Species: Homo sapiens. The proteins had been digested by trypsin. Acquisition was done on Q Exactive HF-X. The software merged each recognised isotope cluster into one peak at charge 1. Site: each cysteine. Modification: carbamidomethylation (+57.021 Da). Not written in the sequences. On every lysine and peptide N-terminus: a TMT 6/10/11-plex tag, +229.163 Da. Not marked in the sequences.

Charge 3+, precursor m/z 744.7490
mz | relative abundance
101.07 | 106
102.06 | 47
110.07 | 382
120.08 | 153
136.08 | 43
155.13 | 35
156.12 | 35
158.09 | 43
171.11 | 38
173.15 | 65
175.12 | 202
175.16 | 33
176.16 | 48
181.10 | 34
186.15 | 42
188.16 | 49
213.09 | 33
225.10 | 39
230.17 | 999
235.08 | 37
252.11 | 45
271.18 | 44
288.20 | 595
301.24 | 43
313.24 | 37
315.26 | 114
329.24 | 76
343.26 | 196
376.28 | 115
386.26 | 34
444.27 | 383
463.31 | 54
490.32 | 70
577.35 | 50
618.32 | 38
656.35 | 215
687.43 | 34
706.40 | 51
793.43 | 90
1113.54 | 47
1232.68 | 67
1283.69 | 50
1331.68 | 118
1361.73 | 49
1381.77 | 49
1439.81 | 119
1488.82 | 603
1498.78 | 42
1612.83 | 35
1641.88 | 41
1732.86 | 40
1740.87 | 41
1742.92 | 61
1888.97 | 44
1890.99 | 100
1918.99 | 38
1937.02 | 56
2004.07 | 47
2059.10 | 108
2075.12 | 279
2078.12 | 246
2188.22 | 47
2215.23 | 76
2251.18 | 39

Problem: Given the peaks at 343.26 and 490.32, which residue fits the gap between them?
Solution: A residue mass of 147.07, that of phenylalanine (F), matches the observed gap of 147.06.

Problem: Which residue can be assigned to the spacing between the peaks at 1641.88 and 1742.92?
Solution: The residue mass of threonine (T) is 101.05, which matches the gap of 101.04.

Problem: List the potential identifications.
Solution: LFTSDSSTTKENSK (99%)

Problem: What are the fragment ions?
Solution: y1 = 376.28; y2 = 463.31; y3 = 577.35; y4 = 706.40; y9 = 1439.81; y11 = 1641.88; y12 = 1742.92; b1 = 343.26; b2 = 490.32; b5 = 793.43; a1 = 315.26; imm E = 102.06; imm F = 120.08; intact tag = 230.17

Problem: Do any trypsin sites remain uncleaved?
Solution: The number of missed sites is 1: after K10.

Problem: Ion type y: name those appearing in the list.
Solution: y1, y2, y3, y4, y9, y11 and y12.